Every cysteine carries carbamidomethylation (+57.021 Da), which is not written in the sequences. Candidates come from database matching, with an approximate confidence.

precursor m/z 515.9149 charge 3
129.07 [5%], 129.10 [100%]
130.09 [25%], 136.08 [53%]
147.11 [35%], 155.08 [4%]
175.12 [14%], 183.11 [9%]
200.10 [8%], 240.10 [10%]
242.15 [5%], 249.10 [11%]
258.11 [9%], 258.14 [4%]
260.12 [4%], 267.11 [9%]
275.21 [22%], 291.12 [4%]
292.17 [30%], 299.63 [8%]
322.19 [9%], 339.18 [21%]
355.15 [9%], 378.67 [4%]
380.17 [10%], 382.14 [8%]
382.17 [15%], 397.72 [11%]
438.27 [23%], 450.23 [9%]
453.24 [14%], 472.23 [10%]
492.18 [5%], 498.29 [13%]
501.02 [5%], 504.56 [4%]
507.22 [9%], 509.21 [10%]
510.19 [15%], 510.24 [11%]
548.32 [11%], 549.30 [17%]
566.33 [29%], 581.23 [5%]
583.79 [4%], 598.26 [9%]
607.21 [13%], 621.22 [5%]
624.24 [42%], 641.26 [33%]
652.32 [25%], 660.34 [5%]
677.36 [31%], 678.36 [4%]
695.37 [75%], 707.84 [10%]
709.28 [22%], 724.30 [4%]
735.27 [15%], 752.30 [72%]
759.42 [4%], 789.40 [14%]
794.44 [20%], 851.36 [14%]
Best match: (carb)-AQHEDQVEQYKK
Reliability: highly likely
Alternatives: none close
Monoisotopic mass: 1544.7219 Da | Error: +0.6 ppm | Matched intensity: 76% | Bonds covered: 10 of 11 | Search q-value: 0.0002 | Source protein: Prelamin-A/C (LMNA, P02545) | Precursor neutral mass: 1544.723 Da | Stretches of unproven order: A1-Q2
Peak annotations: 147.11 = y1 | 275.21 = y2 | 438.27 = y3 | 566.33 = y4 | 695.37 = y5 | 794.44 = y6 | 397.72 = y6++ | 583.79 = y9++ | 652.32 = y10++ | 380.17 = b3 | 509.21 = b4 | 624.24 = b5 | 752.30 = b6 | 851.36 = b7 | 129.10 = y1-H2O | 130.09 = y1-NH3 | 548.32 = y4-H2O | 549.30 = y4-NH3 | 677.36 = y5-H2O | 339.18 = y5-H2O++ | 453.24 = y7-NH3++ | 707.84 = y11-NH3++ | 492.18 = b4-NH3 | 607.21 = b5-NH3 | 735.27 = b6-NH3 | 724.30 = a6 | 510.24 = prec-NH3+++ | 240.10 = internal EQ-H2O | 249.10 = internal HE-H2O | 258.11 = internal EQ | 267.11 = internal HE | 292.17 = internal YK | 382.14 = internal HED | 510.19 = internal QHED | 136.08 = imm(Y)

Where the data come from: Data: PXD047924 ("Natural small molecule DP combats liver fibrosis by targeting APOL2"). Taxonomy: Homo sapiens. Conditions of this sample: strain: LX-2; material: hepatic stellate cells (live-cell labeling); comparison: 10 µM DP-PT probe versus no-probe control. The digest was prepared with trypsin. Fragmentation: HCD; instrument: Q Exactive.